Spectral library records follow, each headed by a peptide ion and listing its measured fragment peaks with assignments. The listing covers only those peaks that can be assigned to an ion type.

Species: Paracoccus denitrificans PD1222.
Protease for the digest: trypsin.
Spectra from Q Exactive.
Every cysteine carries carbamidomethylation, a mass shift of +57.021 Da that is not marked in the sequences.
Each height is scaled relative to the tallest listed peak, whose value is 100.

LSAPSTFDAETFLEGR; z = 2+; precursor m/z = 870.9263
120.081; 27% = immonium F
141.102; 14% = AP-CO internal
157.098; 17% = PS-CO internal
167.082; 15% = PS-H2O internal
169.097; 6% = AP internal
173.129; 16% = a2
175.120; 16% = y1
183.113; 61% = b2-H2O
185.093; 32% = PS internal
201.123; 18% = b2
232.141; 54% = y2
254.151; 45% = b3-H2O
256.129; 7% = SAP internal
268.130; 43% = PST-H2O internal
272.161; 4% = b3
286.140; 21% = PST internal
361.185; 24% = y3
433.207; 8% = PSTF internal
474.268; 19% = y4
548.235; 31% = PSTFD internal
619.272; 6% = PSTFDA internal
621.339; 22% = y5
722.387; 47% = y6
726.345; 15% = y13-H2O²⁺
735.347; 100% = y13²⁺
770.867; 14% = y14²⁺
851.426; 44% = y7
922.464; 76% = y8
1037.492; 99% = y9
1184.555; 77% = y10
1285.608; 50% = y11
1354.619; 6% = y12-H2O
1372.642; 64% = y12
1469.697; 68% = y13
Probability correct: 0.99

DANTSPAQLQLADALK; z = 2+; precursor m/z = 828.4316
129.102; 6% = y1-H2O
130.087; 6% = y1-NH3
147.113; 14% = y1
159.078; 11% = a2
186.088; 7% = AN internal
187.071; 22% = b2
198.088; 7% = NT-H2O internal
216.099; 16% = NT internal
297.156; 17% = PAQ internal
301.114; 16% = b3
331.232; 4% = y3
384.151; 25% = b4-H2O
402.163; 14% = b4
446.262; 5% = y4
471.187; 26% = b5-H2O
517.301; 16% = y5
584.340; 16% = y11²⁺
630.381; 13% = y6
871.527; 15% = y8
999.587; 5% = y9
1070.618; 6% = y10
1167.676; 100% = y11
1254.707; 25% = y12
1355.754; 6% = y13
Probability correct: 0.99